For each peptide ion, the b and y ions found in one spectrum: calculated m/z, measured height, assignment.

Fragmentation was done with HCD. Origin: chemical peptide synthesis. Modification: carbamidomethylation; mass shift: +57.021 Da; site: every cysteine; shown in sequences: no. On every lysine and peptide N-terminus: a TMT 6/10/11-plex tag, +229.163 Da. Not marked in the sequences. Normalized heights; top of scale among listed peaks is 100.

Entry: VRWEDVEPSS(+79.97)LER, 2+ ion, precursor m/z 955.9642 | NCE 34
(175.12, 49) (y1+)
(304.16, 8) (y2+)
(329.24, 4) (b1+)
(417.25, 15) (y3+)
(485.34, 14) (b2+)
(572.30, 6) (b7++)
(620.83, 6) (b8++)
(768.33, 10) (y6+)
(800.46, 17) (b4+)
(915.49, 100) (b5+)
(996.44, 8) (y8+)
(1014.56, 8) (b6+)
(1143.60, 42) (b7+)

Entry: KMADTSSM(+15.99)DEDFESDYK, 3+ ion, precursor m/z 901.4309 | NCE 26
(294.22, 6) (b1++)
(376.28, 21) (y1+)
(395.26, 7) (b3++)
(452.77, 84) (b4++)
(503.29, 13) (b5++)
(539.34, 59) (y2+)
(546.81, 14) (b6++)
(590.33, 13) (b7++)
(654.37, 22) (y3+)
(663.84, 16) (b8++)
(721.36, 61) (b9++)
(741.40, 58) (y4+)
(785.88, 32) (b10++)
(843.39, 100) (b11++)
(870.44, 34) (y5+)
(916.93, 36) (b12++)
(981.45, 56) (b13++)
(1017.51, 33) (y6+)
(1024.96, 8) (b14++)
(1082.48, 33) (b15++)
(1132.54, 20) (y7+)
(1164.01, 8) (b16++)
(1261.58, 14) (y8+)

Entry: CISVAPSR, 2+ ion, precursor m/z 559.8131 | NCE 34
(175.12, 72) (y1+)
(262.15, 3) (y2+)
(359.20, 16) (y3+)
(390.20, 42) (b1+)
(430.24, 14) (y4+)
(503.28, 18) (b2+)
(529.31, 8) (y5+)
(590.32, 25) (b3+)
(616.34, 29) (y6+)
(689.39, 35) (b4+)
(729.43, 25) (y7+)
(760.42, 100) (b5+)
(944.51, 16) (b7+)

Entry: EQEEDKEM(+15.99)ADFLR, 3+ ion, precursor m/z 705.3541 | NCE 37
(175.12, 63) (y1+)
(288.20, 6) (y2+)
(359.21, 26) (b1+)
(435.27, 100) (y3+)
(487.27, 11) (b2+)
(550.30, 6) (y4+)
(609.32, 17) (b6++)
(616.31, 17) (b3+)
(621.34, 11) (y5+)
(627.84, 6) (y8++)
(673.85, 31) (b7++)
(745.36, 11) (b4+)
(747.36, 3) (b8++)
(782.88, 6) (b9++)
(840.40, 23) (b10++)
(860.38, 54) (b5+)
(913.93, 6) (b11++)
(970.47, 6) (b12++)

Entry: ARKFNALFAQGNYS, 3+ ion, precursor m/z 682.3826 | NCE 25
(106.05, 2) (y1+)
(269.11, 32) (y2+)
(383.16, 4) (y3+)
(440.18, 2) (y4+)
(568.24, 5) (y5+)
(573.86, 4) (b6++)
(630.40, 12) (b7++)
(639.27, 2) (y6+)
(703.94, 18) (b8++)
(739.46, 19) (b9++)
(803.49, 35) (b10++)
(832.00, 23) (b11++)
(889.02, 100) (b12++)
(970.55, 4) (b13++)